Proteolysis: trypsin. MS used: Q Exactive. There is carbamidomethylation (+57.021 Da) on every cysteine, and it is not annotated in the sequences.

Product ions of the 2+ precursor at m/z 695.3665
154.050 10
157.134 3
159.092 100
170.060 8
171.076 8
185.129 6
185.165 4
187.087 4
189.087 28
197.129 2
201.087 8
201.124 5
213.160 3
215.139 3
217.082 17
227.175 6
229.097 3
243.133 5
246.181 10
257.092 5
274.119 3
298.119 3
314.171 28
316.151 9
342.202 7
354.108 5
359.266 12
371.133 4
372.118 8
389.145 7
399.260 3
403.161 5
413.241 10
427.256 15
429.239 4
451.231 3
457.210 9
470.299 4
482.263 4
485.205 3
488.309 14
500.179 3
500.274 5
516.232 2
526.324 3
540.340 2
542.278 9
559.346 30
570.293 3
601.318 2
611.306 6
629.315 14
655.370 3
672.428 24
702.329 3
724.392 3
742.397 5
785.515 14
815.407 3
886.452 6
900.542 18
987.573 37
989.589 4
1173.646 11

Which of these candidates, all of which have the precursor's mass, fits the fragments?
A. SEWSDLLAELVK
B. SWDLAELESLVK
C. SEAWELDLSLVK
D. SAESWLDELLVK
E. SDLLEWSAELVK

Candidate A, SEWSDLLAELVK.

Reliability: 0.99
Peaks accounted for: y2 246.181, y3 359.266, y4 488.309, y5 559.346, y6 672.428, y7 785.515, y8 900.542, y9 987.573, y10 1173.646, b2 217.082, b3 403.161, y4-H2O 470.299, a2 189.087, int. LA-CO 157.134, int. LA 185.129, int. LV-CO 185.165, int. AE 201.087, int. LV 213.160, int. EL-CO 215.139, int. LL 227.175, int. EL 243.133, int. WS 274.119, int. LAE 314.171, int. SDL 316.151, int. DLL 342.202, int. WSD-H2O 371.133, int. WSD 389.145, int. DLLA 413.241, int. LLAE 427.256, imm(W) 159.092